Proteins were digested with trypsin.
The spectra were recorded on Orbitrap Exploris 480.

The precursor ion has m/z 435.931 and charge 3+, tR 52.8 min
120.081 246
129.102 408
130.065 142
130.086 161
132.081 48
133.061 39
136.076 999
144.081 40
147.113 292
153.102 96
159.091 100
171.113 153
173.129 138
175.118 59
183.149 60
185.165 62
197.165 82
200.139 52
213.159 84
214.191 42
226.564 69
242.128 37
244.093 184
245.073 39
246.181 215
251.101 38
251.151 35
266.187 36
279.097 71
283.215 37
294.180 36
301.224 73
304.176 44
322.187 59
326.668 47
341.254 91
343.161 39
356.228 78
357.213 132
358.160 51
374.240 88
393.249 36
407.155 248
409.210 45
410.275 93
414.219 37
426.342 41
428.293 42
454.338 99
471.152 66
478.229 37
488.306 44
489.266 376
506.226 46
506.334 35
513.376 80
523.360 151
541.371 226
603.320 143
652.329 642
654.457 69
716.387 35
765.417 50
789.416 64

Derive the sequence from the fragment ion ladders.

Charge 3+ and m/z 435.931 put the neutral mass of the precursor at 1304.771 Da.

With water plus a proton (19.018) as the starting point, the y ladder from the C-terminus reads:
y1 147.113: +128.095 = K
y2 246.181: +99.068 = V
y3 374.240: +128.059 = Q
y4 489.266: +115.026 = D
y5 652.329: +163.063 = Y
y6 765.417: +113.088 = L/I
Delta (MH+ - last y): 540.36 = a stretch of undetermined residues

With a proton (1.007) as the starting point, the b ladder from the N-terminus reads:
b? 341.254: +340.247 = a stretch of undetermined residues
b? 454.338: +113.084 = L/I
b? 541.371: +87.033 = S
b? 654.457: +113.086 = L/I

What the steps support is [340.247 Da]LSLYDQVK; they leave the rest open. I and L are not distinguished.

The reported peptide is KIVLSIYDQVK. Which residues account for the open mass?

340.247 Da is KIV, whose residues add up to 340.247.
Whole peptide: calculated 1304.770 Da, measured 1304.771.

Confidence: 0.99
Fragment annotation: 129.102 y(1)-H2O, 130.086 y(1)-NH3, 136.076 imm Y, 147.113 y(1), 185.165 int IV-CO, 213.159 int IV, 214.191 a(2), 244.093 int DQ, 246.181 y(2), 251.101 int YD-CO, 279.097 int YD, 326.668 y(5) 2+, 341.254 b(3), 343.161 int DQV, 356.228 y(3)-H2O, 357.213 y(3)-NH3, 374.240 y(3), 407.155 int YDQ, 426.342 a(4), 454.338 b(4), 489.266 y(4), 506.226 int YDQV, 513.376 a(5), 523.360 b(5)-H2O, 541.371 b(5), 652.329 y(5), 654.457 b(6), 765.417 y(6)